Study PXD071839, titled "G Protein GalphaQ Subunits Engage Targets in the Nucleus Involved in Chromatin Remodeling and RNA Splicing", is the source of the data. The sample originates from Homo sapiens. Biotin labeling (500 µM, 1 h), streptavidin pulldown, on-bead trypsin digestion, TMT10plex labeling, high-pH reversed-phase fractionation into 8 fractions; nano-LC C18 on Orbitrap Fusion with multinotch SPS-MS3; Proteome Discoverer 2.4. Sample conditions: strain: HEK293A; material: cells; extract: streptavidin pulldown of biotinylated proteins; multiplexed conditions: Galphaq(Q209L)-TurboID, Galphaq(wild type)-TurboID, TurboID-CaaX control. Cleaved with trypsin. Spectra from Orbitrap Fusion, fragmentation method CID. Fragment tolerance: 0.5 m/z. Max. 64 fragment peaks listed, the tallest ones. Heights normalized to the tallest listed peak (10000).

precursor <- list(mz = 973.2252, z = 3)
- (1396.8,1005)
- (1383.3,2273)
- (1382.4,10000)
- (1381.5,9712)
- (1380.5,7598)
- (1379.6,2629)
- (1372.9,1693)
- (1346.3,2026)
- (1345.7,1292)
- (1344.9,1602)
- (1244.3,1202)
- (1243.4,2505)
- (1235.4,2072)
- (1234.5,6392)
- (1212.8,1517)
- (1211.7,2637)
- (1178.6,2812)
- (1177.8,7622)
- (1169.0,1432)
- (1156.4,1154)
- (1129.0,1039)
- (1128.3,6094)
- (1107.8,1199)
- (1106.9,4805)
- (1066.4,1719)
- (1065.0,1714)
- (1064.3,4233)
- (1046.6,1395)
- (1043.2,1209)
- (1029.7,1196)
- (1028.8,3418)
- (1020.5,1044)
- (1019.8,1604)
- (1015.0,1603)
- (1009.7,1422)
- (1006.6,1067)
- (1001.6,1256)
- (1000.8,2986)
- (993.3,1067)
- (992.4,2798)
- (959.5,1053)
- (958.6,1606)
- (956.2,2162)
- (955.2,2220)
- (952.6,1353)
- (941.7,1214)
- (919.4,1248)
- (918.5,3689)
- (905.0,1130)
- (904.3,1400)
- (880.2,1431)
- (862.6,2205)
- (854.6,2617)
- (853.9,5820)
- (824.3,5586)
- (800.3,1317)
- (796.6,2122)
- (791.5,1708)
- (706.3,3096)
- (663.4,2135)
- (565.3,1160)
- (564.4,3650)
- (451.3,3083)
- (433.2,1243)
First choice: [TMTpro]-QC[Carbamidomethyl]LPDQLK[TMTpro]DTTFAQVLK[TMTpro]
Reliability: 99%
Modifications: a TMTpro tag on the N-terminus, carbamidomethylation on C2, a TMTpro tag on K8 and a TMTpro tag on K17; Formula: C112[13C]21H220N26[15N]6O37S; Error: -0.9 ppm; Matched intensity: 48%; Bond coverage: 13 of 16; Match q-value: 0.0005; Taxon: Homo sapiens; Order not shown by the fragments: C2-L3, P4-D5
Peak annotations:
433.2	b1
451.3	y1
564.4	y2
663.4	y3
706.3	b3
791.5	y4
796.6	b8(2+)
853.9	b9(2+)
862.6	y5
880.2	y10(2+)
918.5	b5
919.4	b5 iso1
955.2	b11(2+)
1000.8	y12(2+)
1009.7	y6
1019.8	b12-H2O(2+)
1028.8	b12(2+)
1046.6	b6
1064.3	b13(2+)
1106.9	y14(2+)
1128.3	b14(2+)
1177.8	b15(2+)
1211.7	y8
1212.8	y8 iso1
1234.5	b16(2+)
1243.4	y16(2+)